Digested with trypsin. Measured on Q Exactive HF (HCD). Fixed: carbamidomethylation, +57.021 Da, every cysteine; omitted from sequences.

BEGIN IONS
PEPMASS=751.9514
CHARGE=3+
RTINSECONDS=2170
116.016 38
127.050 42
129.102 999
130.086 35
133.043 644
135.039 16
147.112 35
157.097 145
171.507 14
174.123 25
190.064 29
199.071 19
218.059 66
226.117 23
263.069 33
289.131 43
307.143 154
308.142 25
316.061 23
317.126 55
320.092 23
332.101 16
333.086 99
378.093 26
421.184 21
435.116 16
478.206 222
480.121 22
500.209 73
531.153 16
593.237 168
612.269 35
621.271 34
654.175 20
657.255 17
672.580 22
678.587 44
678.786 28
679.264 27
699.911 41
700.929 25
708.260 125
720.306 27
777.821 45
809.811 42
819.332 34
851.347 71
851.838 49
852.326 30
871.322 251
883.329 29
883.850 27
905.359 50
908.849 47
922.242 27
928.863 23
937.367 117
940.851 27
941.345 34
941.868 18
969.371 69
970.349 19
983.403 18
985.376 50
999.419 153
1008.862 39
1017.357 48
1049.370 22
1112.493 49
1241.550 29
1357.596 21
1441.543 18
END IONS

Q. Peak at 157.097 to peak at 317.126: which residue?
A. The interval measures 160.029 and matches cysteine (C) with carbamidomethylation, residue mass 160.031.

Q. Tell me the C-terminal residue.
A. Lysine (K).

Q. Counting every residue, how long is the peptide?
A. It contains 19 residues.

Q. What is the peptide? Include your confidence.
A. GVCGDM[Oxidation]DM[Oxidation]DEIKYDDGNCK (very strong)

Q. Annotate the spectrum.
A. a2 129.102, imm(C(cam)) 133.043, y7 871.322, y4 478.206, y5 593.237, y2 307.143, y8 999.419, b2 157.097, y6 708.260, y16-CH4SO++ 937.367, CGD internal 333.086, y8++ 500.209, y16++ 969.371, CG internal 218.059, b3 317.126, y9 1112.493, y15-CH4SO++ 908.849, y13-CH4SO++ 777.821, a3 289.131, y13++ 809.811, y10-H2O++ 612.269, y1 147.112, y1-NH3 130.086, y10++ 621.271, y15++ 13C 941.345, DM[Oxidation] internal 263.069, y10 1241.550, CG-CO internal 190.064, y14++ 883.329, y11++ 678.786, y15++ 940.851, DM[Oxidation]D internal 378.093, GDM[Oxidation] internal 320.092, y17++ 1049.370, CGDM[Oxidation] internal 480.121, y3 421.184, GDM[Oxidation]D internal 435.116, GNC internal 332.101

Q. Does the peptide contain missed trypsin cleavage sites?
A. The enzyme failed to cut after K12, giving a count of 1.

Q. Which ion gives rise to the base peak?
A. m/z 129.102 is identified as a2, representing the first 2 residues (GV), charge 1+, minus CO.

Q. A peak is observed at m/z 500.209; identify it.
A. Ion y8++ is the peak at m/z 500.209: the last 8 residues (KYDDGNCK), charge 2+.